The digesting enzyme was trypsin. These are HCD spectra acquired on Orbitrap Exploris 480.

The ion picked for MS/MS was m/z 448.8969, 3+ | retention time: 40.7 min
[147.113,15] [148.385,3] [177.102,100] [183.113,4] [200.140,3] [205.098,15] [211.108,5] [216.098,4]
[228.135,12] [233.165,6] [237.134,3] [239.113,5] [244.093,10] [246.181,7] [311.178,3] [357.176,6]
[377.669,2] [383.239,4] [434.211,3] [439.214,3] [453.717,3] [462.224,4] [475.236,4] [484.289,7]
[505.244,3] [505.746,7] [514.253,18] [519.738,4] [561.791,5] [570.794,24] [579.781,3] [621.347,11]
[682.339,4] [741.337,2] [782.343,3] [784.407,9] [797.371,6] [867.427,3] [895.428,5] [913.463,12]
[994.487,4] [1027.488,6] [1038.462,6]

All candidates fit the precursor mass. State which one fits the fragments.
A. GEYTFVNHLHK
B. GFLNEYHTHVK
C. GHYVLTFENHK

Candidate B, GFLNEYHTHVK. Number of matched b and y ions: 1 for A, 12 for B and 1 for C.

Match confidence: confident
Peaks accounted for: 147.113 is y1, 177.102 is a2, 200.140 is int LN-CO, 205.098 is b2, 216.098 is int NE-CO, 228.135 is int LN, 237.134 is int HV, 239.113 is int HT, 244.093 is int NE, 246.181 is y2, 311.178 is y5 2+, 357.176 is int LNE, 383.239 is y3, 484.289 is y4, 505.244 is y8-H2O 2+, 514.253 is y8 2+, 561.791 is y9-H2O 2+, 570.794 is y9 2+, 621.347 is y5, 784.407 is y6, 913.463 is y7, 1027.488 is y8